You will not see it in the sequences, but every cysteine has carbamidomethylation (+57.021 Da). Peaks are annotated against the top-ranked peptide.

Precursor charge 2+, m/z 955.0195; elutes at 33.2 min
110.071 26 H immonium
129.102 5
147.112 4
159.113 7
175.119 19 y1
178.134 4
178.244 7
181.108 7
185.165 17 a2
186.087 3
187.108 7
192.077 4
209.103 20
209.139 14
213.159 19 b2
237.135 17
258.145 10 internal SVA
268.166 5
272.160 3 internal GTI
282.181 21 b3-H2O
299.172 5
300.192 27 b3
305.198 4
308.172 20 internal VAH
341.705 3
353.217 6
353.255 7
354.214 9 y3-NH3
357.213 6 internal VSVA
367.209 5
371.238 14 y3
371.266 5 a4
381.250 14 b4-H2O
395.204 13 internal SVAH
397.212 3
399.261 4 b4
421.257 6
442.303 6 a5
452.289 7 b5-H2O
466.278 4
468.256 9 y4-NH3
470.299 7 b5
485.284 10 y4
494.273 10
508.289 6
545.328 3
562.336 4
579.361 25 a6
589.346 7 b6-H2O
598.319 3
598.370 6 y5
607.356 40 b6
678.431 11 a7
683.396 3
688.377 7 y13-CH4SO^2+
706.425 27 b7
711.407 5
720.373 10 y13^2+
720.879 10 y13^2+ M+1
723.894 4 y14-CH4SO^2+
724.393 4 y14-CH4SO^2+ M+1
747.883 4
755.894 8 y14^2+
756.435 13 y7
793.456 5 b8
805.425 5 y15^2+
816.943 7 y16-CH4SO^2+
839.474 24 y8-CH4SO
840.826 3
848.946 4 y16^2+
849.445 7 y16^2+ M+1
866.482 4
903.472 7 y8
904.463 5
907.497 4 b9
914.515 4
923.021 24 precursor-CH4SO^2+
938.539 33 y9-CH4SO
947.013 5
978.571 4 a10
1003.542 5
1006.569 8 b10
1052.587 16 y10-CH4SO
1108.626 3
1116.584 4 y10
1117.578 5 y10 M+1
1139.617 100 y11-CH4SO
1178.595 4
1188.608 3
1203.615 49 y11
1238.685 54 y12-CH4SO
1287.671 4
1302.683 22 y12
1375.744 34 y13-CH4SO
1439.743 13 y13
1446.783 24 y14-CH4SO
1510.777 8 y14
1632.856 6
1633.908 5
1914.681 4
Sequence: LVSVAHVSNVM[Oxidation]GTINPVR
ID confidence: firm
Mods: oxidation on M11
Elemental formula: C82H141N25O25S
Mass error: -0.4 ppm
Bonds covered: 14 of 17

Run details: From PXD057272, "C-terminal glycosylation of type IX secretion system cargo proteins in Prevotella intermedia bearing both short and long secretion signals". Sample origin: Prevotella intermedia ATCC 25611 = DSM 20706. Experimental condition: strain: ATCC 25611; medium: brain-heart infusion and tryptic soy broth with hemin, vitamin K and cysteine; time: 24 h growth. Proteins were digested with trypsin. Instrument for these spectra: Orbitrap Fusion Lumos.